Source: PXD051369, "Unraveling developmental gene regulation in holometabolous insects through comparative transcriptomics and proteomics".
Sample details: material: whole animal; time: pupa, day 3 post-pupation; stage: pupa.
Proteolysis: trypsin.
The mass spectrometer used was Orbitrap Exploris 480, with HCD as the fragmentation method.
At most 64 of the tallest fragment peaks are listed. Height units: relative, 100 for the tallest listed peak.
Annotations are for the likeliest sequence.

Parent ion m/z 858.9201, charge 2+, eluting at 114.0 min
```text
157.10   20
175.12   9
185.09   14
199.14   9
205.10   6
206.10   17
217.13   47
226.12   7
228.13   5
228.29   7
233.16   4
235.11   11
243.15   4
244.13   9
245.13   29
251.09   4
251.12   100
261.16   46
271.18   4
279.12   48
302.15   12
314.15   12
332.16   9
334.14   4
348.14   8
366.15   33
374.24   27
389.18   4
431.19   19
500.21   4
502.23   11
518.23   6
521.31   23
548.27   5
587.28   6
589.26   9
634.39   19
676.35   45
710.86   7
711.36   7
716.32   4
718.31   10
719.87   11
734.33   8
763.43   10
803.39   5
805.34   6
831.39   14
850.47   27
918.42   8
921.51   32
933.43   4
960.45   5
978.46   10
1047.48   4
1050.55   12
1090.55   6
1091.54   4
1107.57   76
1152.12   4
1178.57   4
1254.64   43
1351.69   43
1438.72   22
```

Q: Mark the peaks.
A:
mz,ion
261.16,y2 +NK
374.24,y3 +L
521.31,y4 +F
634.39,y5 +L
763.43,y6 +E
850.47,y7 +S
921.51,y8 +A
1050.55,y9 +E
1107.57,y10 +G
1254.64,y11 +F
1351.69,y12 +P
676.35,y12 2+
1438.72,y13 +S
719.87,y13 2+
279.12,b2 +MF
366.15,b3 +S
243.15,y2-H2O
244.13,y2-NH3
1090.55,y10-NH3
710.86,y13-H2O 2+
711.36,y13-NH3 2+
348.14,b3-H2O
251.12,a2
157.10,internal SP-CO
185.09,internal SP
205.10,internal FG
217.13,internal PF-CO
228.13,internal LN
235.11,internal FS
245.13,internal PF
302.15,internal PFG
314.15,internal FSP-H2O
332.16,internal FSP
334.14,internal FGE
389.18,internal SPFG
431.19,internal PFGE
502.23,internal PFGEA
589.26,internal PFGEAS

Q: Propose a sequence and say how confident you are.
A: MFSPFGEASELFLNK (99%)

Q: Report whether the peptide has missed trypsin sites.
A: The peptide contains none.

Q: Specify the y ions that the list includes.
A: y2, y3, y4, y5, y6, y7, y8, y9, y10, y11, y12 and y13.

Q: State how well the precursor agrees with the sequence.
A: We calculate m/z 858.9187, so the error is +1.6 ppm.

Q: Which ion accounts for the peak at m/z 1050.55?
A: m/z 1050.55 represents y9, namely the last 9 residues (EASELFLNK), charge 1+.